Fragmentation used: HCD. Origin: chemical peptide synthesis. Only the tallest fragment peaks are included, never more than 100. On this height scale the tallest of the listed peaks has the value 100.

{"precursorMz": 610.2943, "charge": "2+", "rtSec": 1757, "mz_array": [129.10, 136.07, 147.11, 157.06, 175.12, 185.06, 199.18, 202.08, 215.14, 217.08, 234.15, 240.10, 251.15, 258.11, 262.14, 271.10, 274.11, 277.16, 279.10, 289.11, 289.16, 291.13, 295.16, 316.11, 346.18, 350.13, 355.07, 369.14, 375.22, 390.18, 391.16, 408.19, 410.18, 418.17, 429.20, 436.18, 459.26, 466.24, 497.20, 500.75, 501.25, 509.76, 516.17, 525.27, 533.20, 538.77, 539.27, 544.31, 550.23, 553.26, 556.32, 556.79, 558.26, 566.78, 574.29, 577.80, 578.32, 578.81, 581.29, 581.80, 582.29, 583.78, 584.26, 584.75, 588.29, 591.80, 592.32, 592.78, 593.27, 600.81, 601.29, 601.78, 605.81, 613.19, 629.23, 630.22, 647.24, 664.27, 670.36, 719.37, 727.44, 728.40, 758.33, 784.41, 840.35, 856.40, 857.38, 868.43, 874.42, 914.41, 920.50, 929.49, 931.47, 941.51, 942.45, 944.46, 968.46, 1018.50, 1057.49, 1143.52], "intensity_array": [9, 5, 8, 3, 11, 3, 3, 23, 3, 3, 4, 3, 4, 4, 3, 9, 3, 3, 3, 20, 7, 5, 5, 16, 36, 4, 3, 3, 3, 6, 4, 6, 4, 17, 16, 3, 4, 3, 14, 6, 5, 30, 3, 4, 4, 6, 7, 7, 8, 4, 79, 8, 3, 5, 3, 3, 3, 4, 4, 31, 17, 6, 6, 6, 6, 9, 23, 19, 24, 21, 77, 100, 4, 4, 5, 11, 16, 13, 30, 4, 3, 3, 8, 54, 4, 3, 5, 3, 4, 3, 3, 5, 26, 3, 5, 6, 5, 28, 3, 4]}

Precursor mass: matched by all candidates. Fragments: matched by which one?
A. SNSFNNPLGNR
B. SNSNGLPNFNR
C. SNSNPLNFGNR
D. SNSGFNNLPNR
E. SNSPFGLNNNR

SNSFNNPLGNR, labeled A.

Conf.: 99%
Ion assignments: {"175.12": "y1+", "289.16": "y2+", "346.18": "y3+", "459.26": "y4+", "556.32": "y5+", "670.36": "y6+", "784.41": "y7+", "931.47": "y8+", "466.24": "y8++", "1018.50": "y9+", "509.76": "y9++", "566.78": "y10++", "202.08": "b2+", "289.11": "b3+", "436.18": "b4+", "550.23": "b5+", "664.27": "b6+", "874.42": "b8+", "500.75": "y9-H2O++", "501.25": "y9-NH3++", "558.26": "y10-NH3++", "185.06": "b2-NH3+", "271.10": "b3-H2O+", "418.17": "b4-H2O+", "533.20": "b5-NH3+", "647.24": "b6-NH3+", "856.40": "b8-H2O+", "857.38": "b8-NH3+", "914.41": "b9-NH3+", "408.19": "a4+", "601.29": "p-H2O++", "601.78": "p-NH3++"}